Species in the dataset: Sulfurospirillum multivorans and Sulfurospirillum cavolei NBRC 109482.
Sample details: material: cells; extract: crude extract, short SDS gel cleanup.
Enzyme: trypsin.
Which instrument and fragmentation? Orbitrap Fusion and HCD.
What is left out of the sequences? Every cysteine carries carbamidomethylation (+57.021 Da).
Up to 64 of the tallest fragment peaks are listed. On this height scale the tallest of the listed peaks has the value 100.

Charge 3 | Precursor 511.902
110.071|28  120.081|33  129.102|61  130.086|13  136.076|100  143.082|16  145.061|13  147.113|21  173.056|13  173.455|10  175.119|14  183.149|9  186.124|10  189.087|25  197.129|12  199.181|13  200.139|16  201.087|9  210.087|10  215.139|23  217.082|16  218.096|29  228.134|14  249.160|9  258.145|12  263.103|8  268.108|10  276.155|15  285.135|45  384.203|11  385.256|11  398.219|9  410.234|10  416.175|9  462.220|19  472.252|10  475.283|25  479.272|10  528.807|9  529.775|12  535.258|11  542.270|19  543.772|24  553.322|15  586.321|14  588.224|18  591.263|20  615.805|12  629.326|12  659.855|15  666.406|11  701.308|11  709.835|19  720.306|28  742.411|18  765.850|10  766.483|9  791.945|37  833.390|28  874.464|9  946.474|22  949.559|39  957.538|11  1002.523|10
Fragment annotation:
| m/z | ion |
|---|---|
| 147.113 | y1 +K |
| 276.155 | y2 +E |
| 462.220 | y4 +GE |
| 591.263 | y5 +E |
| 720.306 | y6 +E |
| 833.390 | y7 +I |
| 946.474 | y8 +I |
| 542.270 | y9 2+ +H |
| 615.805 | y10 2+ +F |
| 709.835 | y12 2+ +GM |
| 173.056 | b2 +N(+0.98)G |
| 588.224 | b5 +MFH |
| 701.308 | b6 +I |
| 129.102 | y1-H2O |
| 130.086 | y1-NH3 |
| 258.145 | y2-H2O |
| 145.061 | a2 |
| 398.219 | int FHI |
| 416.175 | int MFH |
| 110.071 | immonium H |
| 120.081 | immonium F |
ID: N(+0.98)GMFHIIEEGEEK
ID confidence: confident, 99%
PTMs: deamidation on N1
Theoretical neutral mass: 1532.6817 Da
Intensity explained: 36%
Bonds covered: 11 of 12
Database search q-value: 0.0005
Protein match: Methyl-accepting chemotaxis protein (SMUL_0302, A0AA86AJU1)
Observed mass: 1532.684 Da